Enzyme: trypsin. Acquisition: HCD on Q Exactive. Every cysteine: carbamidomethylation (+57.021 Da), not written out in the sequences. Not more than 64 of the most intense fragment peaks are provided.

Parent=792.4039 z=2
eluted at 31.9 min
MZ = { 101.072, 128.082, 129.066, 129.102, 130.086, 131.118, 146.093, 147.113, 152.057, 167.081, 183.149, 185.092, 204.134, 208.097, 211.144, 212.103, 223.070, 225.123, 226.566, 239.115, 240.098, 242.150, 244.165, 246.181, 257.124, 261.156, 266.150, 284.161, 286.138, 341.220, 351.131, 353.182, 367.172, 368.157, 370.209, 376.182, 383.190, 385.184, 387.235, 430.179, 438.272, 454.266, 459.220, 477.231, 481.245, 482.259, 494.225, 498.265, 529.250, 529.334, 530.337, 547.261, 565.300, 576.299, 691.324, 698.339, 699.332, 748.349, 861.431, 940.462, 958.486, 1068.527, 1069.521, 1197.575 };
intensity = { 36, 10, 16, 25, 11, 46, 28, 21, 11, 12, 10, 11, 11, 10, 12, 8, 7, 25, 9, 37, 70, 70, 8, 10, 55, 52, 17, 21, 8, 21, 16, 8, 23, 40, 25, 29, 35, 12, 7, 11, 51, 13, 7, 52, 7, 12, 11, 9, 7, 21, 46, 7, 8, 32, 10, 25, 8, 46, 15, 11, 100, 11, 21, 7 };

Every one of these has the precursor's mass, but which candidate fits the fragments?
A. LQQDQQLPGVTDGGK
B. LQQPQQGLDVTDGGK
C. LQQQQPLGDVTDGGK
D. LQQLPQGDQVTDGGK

Chosen: C (LQQQQPLGDVTDGGK).

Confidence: 99%
Assignments: y10 = 958.486, b2 = 242.150, internal QQ = 257.124, y3 = 261.156, y5 = 477.231, y8 = 748.349, imm. Q = 101.072, internal PLGD = 383.190, y6 = 576.299, y4 = 376.182, y1-H2O = 129.102, b2-NH3 = 225.123, b3 = 370.209, y1 = 147.113, y11-NH3 = 1069.521, y9 = 861.431, internal PLGDV = 482.259, internal QQQ = 385.184, internal PL = 211.144, y11-H2O = 1068.527, y2 = 204.134, y1-NH3 = 130.086, y7 = 691.324, internal PL-CO = 183.149, b4 = 498.265, b3-NH3 = 353.182, internal LGD = 286.138, b4-NH3 = 481.245, y12-NH3 = 1197.575, y5-H2O = 459.220